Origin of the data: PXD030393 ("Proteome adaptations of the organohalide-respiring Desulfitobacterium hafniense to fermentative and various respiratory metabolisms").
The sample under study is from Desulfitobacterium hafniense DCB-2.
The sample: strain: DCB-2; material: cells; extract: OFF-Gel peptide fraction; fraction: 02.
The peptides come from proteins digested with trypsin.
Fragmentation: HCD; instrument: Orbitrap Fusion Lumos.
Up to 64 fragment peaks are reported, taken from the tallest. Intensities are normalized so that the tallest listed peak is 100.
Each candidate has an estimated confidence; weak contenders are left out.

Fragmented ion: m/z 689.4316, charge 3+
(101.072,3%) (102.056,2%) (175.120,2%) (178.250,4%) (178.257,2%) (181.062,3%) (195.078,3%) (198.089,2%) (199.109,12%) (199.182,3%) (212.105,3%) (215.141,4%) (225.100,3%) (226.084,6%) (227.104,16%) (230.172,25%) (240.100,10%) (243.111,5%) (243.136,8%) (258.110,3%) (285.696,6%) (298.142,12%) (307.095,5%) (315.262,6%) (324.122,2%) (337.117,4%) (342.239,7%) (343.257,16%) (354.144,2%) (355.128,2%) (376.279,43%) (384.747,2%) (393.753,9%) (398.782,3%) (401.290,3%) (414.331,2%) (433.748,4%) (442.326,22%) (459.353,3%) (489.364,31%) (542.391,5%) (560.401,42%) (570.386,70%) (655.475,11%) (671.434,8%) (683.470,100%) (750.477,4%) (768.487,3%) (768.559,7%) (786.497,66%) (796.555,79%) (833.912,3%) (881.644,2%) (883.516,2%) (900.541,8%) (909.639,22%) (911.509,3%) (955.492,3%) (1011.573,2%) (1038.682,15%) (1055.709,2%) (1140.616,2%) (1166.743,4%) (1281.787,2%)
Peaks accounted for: y1 (376.28); y2 (489.36); y3 (560.40); y5 (786.50); y5++ (393.75); y6 (900.54); b1 (343.26); b2 (442.33); b3 (570.39); b4 (683.47); b5 (796.56); b6 (909.64); b7 (1038.68); b8 (1166.74); y4-H2O (671.43); y5-H2O (768.49); y5-H2O++ (384.75); y6-NH3 (883.52); y7-NH3 (1011.57); y8-NH3 (1140.62); a1 (315.26); a2 (414.33); a3 (542.39); a4 (655.48); a5 (768.56); a6 (881.64); int. PE-CO (199.11); int. NP (212.11); int. IE-CO (215.14); int. PE (227.10); int. EQ-H2O (240.10); int. QN (243.11); int. IE (243.14); int. EQ (258.11); int. PEA (298.14); immonium Q (101.07); immonium E (102.06); cleaved tag (230.17)
Likeliest peptide: (tmt)-LVQLIIEQNPEALK(tmt)
Chance of being right: 0.99
Other possibilities: nothing close
Chemical formula: C89[13C]8H166N20[15N]2O26 | Share of listed intensity explained: 89% | Bonds covered: 12 of 13 | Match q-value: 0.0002 | Source protein: Anti-sigma F factor (spoIIAB, B8FPM7) | Protein positions: 64-77